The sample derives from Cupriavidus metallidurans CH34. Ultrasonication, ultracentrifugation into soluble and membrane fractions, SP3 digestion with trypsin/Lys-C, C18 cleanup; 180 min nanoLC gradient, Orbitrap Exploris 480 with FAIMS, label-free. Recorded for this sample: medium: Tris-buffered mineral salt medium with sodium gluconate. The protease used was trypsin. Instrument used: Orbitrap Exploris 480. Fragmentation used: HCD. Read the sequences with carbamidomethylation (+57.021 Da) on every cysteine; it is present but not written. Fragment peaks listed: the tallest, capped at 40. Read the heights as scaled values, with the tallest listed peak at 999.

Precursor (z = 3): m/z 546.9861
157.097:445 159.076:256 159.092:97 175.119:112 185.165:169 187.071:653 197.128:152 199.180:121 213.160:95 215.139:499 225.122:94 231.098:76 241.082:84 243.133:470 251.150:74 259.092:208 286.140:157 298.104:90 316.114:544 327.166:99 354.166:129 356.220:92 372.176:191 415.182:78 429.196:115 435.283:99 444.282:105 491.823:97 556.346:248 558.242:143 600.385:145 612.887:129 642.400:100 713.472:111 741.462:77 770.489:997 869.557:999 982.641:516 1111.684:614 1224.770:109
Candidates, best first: {"VGEEIEIVGIRPTVK": 0.99}
Modified residues: none; Chemical formula: C73H127N19O23; Monoisotopic mass: 1637.9352 Da; Precursor error: +0.8 ppm; Share of listed intensity explained: 90%; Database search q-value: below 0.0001; Protein's organism: Cupriavidus metallidurans; Residues the ladder does not order: V1-G2, P12-K15
Explained peaks: 869.557 y8 | 770.489 y7 | 187.071 internal GE | 1111.684 y10 | 316.114 internal GEE | 982.641 y9 | 215.139 internal EI-CO | 243.133 internal EI | 157.097 b2 | 159.076 internal GE-CO | 556.346 y10++ | 259.092 internal EE | 372.176 internal EEI | 185.165 internal IV-CO | 286.140 b3 | 600.385 y5 | 612.887 y11++ | 354.166 internal EEI-H2O | 429.196 internal GEEI | 713.472 y6 | 1224.770 y11 | 444.282 y4 | 435.283 y8++ | 491.823 y9++ | 213.160 internal IV | 225.122 internal EI-H2O | 356.220 internal IEI | 298.104 internal GEE-H2O | 241.082 internal EE-H2O | 415.182 b4 | 231.098 internal EE-CO